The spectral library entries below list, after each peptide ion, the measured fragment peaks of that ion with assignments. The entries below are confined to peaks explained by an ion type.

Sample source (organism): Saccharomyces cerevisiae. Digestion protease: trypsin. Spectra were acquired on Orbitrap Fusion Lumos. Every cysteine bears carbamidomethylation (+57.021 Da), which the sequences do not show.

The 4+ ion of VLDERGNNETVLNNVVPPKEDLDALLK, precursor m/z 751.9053
185.165	473	a(2)+
213.160	198	b(2)+
229.093	68	NN internal
260.197	65	y(2)+
328.162	116	NNV internal
342.177	68	LNN internal
441.246	92	VLNN internal
444.318	86	y(4)+
505.731	49	b(9)-NH3++
514.244	230	b(9)++
555.763	234	b(10)-H2O++
564.768	227	b(10)++
605.297	119	b(11)-H2O++
614.302	92	b(11)++
619.854	886	y(11)++
669.388	207	y(12)++
670.843	49	b(12)++
747.402	148	prec-H2O++++
747.651	341	prec-NH3++++
747.902	369	prec-NH3++++ isotope
775.943	107	y(14)++
776.378	56	b(14)-NH3++
776.445	123	y(14)++ isotope
784.395	67	b(7)+
784.887	77	b(14)++
825.912	52	b(15)-NH3++
832.965	393	y(15)++
834.422	89	b(15)++
880.996	54	y(16)-NH3++
889.507	544	y(16)++
893.144	66	y(24)+++
893.477	129	y(24)+++ isotope
898.438	100	b(8)+
931.486	829	y(25)+++
939.041	368	y(17)++
969.181	220	y(26)+++
989.565	432	y(18)++
1027.480	146	b(9)+
1110.518	129	b(10)-H2O+
1128.528	224	b(10)+
1141.646	125	y(10)+
1227.596	178	b(11)+
1238.699	999	y(11)+
1337.767	149	y(12)+
How sure: 99%

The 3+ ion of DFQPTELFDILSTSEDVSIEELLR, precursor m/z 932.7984
175.119	150	y(1)+
201.123	50	LS internal
235.107	330	a(2)+
263.102	239	b(2)+
288.203	153	y(2)+
310.140	62	PTE-H2O internal
328.150	106	PTE internal
332.109	82	SED internal
376.187	127	LFD internal
391.161	289	b(3)+
401.287	110	y(3)+
431.176	53	SEDV internal
441.234	156	PTEL internal
530.329	210	y(4)+
659.372	396	y(5)+
703.330	232	PTELFD internal
718.304	89	b(6)+
772.456	313	y(6)+
831.388	194	b(7)+
859.488	999	y(7)+
958.556	289	y(8)+
978.456	109	b(8)+
1073.583	427	y(9)+
1093.483	97	b(9)+
1188.553	65	b(10)-H2O+
1202.625	282	y(10)+
1203.622	339	y(21)++
1206.565	222	b(10)+
1271.645	48	y(11)-H2O+
1289.657	421	y(11)+
1319.649	93	b(11)+
1390.705	238	y(12)+
1406.683	44	b(12)+
1477.736	291	y(13)+
1590.822	151	y(14)+
1818.932	51	y(16)+
How sure: 99%

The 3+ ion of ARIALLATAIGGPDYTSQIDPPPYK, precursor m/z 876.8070
270.109	56	GPD internal
327.130	56	GGPD internal
396.758	63	b(8)-H2O++
405.763	67	b(8)++
407.229	58	y(3)+
432.277	95	b(9)-H2O++
504.282	145	y(4)+
525.350	62	b(5)+
601.335	999	y(5)+
638.435	72	b(6)+
709.472	100	b(7)+
760.866	47	y(13)++
810.521	81	b(8)+
865.418	61	y(16)-H2O++
881.557	238	b(9)+
957.027	52	b(19)++
966.646	71	a(10)+
994.642	227	b(10)+
1014.541	79	b(20)++
1044.534	76	y(9)+
1051.663	203	b(11)+
1080.693	62	a(12)+
1108.683	236	b(12)+
1145.587	58	y(10)+
1146.591	64	y(10)+ isotope
1320.762	54	b(14)+
1321.765	85	b(14)+ isotope
1634.767	94	y(15)+
How sure: 99%

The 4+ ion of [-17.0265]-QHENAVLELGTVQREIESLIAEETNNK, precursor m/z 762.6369
261.156	161	y(2)+
476.246	174	y(4)+
605.289	260	y(5)+
662.289	395	b(6)+
734.332	546	y(6)+
805.369	999	y(7)+
844.427	204	b(15)++
844.923	310	b(15)++ isotope
900.964	252	b(16)++
904.416	253	b(8)+
918.453	356	y(8)+
965.488	469	b(17)++
999.998	929	b(18)-H2O++
1009.008	422	b(18)++
1016.022	355	y(18)++
1056.543	259	b(19)-H2O++
1057.042	408	b(19)-H2O++ isotope
How sure: 99%